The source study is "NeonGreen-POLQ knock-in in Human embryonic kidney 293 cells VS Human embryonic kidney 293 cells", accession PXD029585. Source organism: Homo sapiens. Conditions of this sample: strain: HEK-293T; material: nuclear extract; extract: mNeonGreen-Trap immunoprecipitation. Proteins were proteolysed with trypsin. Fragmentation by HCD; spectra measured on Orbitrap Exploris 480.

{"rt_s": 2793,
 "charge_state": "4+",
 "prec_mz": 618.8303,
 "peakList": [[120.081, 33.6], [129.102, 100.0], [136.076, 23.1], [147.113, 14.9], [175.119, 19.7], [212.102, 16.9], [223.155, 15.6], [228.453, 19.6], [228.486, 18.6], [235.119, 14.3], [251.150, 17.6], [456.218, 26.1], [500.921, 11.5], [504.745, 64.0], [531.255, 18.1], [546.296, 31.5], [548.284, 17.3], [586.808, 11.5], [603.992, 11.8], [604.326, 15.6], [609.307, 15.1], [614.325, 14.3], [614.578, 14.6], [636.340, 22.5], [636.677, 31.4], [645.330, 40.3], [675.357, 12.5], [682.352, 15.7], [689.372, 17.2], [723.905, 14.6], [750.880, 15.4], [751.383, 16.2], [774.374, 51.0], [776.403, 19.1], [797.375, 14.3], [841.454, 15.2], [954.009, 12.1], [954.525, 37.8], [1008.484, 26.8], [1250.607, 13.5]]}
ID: EPKPNPPVLHIIEPHEVEQNR
Match confidence: 99%
Theoretical neutral mass: 2471.2921 Da | Taxon: Homo sapiens | Observed mass: 2471.292 Da | Order not fixed by the main ion series: E1-N5, P7-L9, I12-E13, V17-N20
What each peak is:
ion	m/z
y1	175.119
y5	645.330
y6	774.374
y7++	456.218
y8	1008.484
y8++	504.745
y10	1250.607
y11++	682.352
y12++	750.880
y12+++	500.921
y15+++	603.992
y16++	954.009
y16+++	636.340
b5-H2O	548.284
b8-H2O	841.454
b10-H2O++	546.296
b13-H2O++	723.905
parent-H2O++++	614.325
parent-NH3++++	614.578
PN internal	212.102
LH-CO internal	223.155
PH internal	235.119
LH internal	251.150
y15+++ isotope	604.326
y16+++ isotope	636.677
y12++ isotope	751.383